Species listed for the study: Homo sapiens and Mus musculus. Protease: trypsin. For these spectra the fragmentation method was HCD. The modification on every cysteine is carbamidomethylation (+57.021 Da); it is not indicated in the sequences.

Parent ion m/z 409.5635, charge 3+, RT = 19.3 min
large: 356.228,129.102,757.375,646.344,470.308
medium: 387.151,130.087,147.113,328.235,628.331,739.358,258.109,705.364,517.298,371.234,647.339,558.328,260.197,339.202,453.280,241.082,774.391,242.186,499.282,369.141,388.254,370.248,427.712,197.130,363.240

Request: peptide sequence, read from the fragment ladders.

With m/z 409.5635 and charge 3+, the precursor has a neutral mass of 1225.669 Da.

y ladder from the C-terminus, baseline water + proton = 19.018:
y1 147.113: +128.095 = K
y2 260.197: +113.084 = L/I
y3 388.254: +128.057 = Q
y4 517.298: +129.044 = E
y5 646.344: +129.046 = E
y6 774.391: +128.047 = Q
Whole peptide (MH+) minus the last y ion: 452.28 = residues not identified by this step

The b-ion series, read from the N-terminus, with a start of 1.007 (one proton):
b2 242.186: +241.179 = a gap consistent with K + L/I
b? 356.228: +114.042 = a gap consistent with N, or G + G
b? 453.280: +97.052 = P

From these steps alone: <gap 241.179><gap 114.042>PQEEQLK. Any L could be I.

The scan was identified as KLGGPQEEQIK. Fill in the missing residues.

Gap 241.179 -> KL (241.179)
Gap 114.042 -> GG (114.043)
Calculated mass 1225.667 Da; observed 1225.669 Da.

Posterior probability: 0.99
Identified fragments:
  147.113 y_1
  260.197 y_2
  388.254 y_3
  517.298 y_4
  646.344 y_5
  774.391 y_6
  242.186 b_2
  356.228 b_4
  453.280 b_5
  129.102 y_1-H2O
  130.087 y_1-NH3
  371.234 y_3-NH3
  499.282 y_4-H2O
  628.331 y_5-H2O
  757.375 y_6-NH3
  427.712 y_7-NH3^2+
  339.202 b_4-NH3
  328.235 a_4
  258.109 internal-QE
  369.141 internal-QEE-H2O
  387.151 internal-QEE